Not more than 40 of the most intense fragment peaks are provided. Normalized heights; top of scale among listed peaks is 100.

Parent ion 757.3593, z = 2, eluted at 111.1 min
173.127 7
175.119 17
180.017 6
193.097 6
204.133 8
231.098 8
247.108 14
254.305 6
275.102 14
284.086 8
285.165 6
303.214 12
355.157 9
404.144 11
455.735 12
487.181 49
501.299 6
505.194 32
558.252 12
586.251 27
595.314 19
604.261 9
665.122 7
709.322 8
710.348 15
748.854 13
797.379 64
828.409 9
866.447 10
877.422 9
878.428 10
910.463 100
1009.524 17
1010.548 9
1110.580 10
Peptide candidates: {"[Gln->pyro-Glu]-QYETVLSDYEKR": 0.99}
Elemental formula: C67H100N16O24
Calculated mass: 1512.7096 Da
Error: -3.7 ppm
Explained intensity: 77%
Backbone bonds with an ion: 9 of 11
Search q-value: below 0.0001
Protein: Ribonucleoside-diphosphate reductase subunit beta (nrdB, O67475)
Position in protein: 73-84
Peak labels: 910.46 is y7, 797.38 is y6, 487.18 is b4-H2O, 505.19 is b4, 586.25 is b5-H2O, 595.31 is y4, 175.12 is y1, 1009.52 is y8, 710.35 is y5, 275.10 is b2, 247.11 is a2, 748.85 is precursor-NH3²⁺, 303.21 is y2, 455.74 is y7²⁺, 404.14 is b3, 1110.58 is y9, 604.26 is b5, 231.10 is internal ET

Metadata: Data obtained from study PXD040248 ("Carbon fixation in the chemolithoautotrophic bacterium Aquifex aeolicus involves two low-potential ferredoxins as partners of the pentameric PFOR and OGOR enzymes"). The sample was prepared from Aquifex aeolicus. Enzyme: trypsin. Which instrument and fragmentation? Q Exactive and HCD.